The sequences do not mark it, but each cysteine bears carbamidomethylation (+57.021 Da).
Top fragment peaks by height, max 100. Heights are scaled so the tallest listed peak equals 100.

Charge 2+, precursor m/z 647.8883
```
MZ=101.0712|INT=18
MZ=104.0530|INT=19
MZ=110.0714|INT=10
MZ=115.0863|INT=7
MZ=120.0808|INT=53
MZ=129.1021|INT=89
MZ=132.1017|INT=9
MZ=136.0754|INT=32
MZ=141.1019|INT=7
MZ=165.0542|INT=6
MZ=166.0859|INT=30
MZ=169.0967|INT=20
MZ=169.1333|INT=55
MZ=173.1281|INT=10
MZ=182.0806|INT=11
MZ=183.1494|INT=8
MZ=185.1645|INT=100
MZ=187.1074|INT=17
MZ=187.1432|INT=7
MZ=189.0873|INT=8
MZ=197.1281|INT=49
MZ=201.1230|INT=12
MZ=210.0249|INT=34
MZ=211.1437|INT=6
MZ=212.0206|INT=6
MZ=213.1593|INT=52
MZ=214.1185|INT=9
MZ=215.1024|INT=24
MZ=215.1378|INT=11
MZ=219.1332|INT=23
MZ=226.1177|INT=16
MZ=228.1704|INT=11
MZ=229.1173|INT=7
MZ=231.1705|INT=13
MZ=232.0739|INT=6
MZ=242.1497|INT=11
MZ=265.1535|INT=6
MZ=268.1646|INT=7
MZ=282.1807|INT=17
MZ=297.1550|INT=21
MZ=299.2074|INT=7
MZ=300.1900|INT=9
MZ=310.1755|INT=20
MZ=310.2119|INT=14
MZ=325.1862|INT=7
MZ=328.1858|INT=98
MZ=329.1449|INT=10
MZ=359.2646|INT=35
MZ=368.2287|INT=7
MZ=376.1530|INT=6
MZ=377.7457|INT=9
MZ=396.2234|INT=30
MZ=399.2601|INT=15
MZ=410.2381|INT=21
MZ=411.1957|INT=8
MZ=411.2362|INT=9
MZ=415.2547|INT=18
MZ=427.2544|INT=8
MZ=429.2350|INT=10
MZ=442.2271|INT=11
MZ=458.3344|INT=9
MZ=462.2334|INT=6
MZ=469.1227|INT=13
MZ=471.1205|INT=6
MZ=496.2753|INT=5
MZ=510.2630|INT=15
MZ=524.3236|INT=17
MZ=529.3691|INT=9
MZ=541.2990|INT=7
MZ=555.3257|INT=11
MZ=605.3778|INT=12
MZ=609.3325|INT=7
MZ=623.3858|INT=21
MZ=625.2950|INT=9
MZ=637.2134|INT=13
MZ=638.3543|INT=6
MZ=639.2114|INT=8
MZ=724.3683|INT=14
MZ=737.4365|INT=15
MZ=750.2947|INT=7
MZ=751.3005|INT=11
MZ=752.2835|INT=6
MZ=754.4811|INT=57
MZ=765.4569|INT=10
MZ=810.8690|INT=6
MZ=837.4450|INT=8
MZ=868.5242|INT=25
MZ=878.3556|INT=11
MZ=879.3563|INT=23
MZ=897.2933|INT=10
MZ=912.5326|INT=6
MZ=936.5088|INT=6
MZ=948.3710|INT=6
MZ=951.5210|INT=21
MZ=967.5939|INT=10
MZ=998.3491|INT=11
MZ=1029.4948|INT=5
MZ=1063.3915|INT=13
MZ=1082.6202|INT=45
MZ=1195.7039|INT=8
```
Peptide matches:
1) VLDVNPQAVKVL (prob. 99%)
Modifications: none | Elemental formula: C59H103N15O17 | Calculated monoisotopic mass: 1293.7656 Da | Precursor mass error: -2.8 ppm | Backbone bonds with an ion: 11 of 11 | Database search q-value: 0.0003 | Source protein: MAGUK p55 subfamily member 2 (MPP2, Q14168) | Location: 469-480 | Organism: Homo sapiens | Order taken from the database: none
Marked peaks: 132.1017 y1 | 231.1705 y2 | 359.2646 y3 | 458.3344 y4 | 529.3691 y5 | 754.4811 y7 | 377.7457 y7^2+ | 868.5242 y8 | 967.5939 y9 | 1082.6202 y10 | 1195.7039 y11 | 213.1593 b2 | 328.1858 b3 | 427.2544 b4 | 541.2990 b5 | 638.3543 b6 | 837.4450 b8 | 936.5088 b9 | 310.1755 b3-18 | 185.1645 a2 | 300.1900 a3 | 399.2601 a4 | 297.1550 internal-PQA | 299.2074 internal-AVK | 329.1449 internal-DVN | 396.2234 internal-PQAV | 411.1957 internal-NPQA | 442.2271 internal-LDVN | 623.3858 internal-PQAVKV | 101.0712 Q immonium

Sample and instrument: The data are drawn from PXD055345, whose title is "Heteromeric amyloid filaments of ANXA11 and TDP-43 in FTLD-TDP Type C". The analysed material came from Homo sapiens. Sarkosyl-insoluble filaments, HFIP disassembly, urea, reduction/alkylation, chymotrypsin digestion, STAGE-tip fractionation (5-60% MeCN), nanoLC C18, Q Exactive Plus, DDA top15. The sample: material: prefrontal cortex, sarkosyl-insoluble filament extract; clinical group: FTLD-TDP type C; extract: sarkosyl-insoluble, chymotrypsin digest; fraction: 1. Proteolytic enzyme: chymotrypsin. Mass spectrometer: Q Exactive Plus. Fragmentation method: HCD.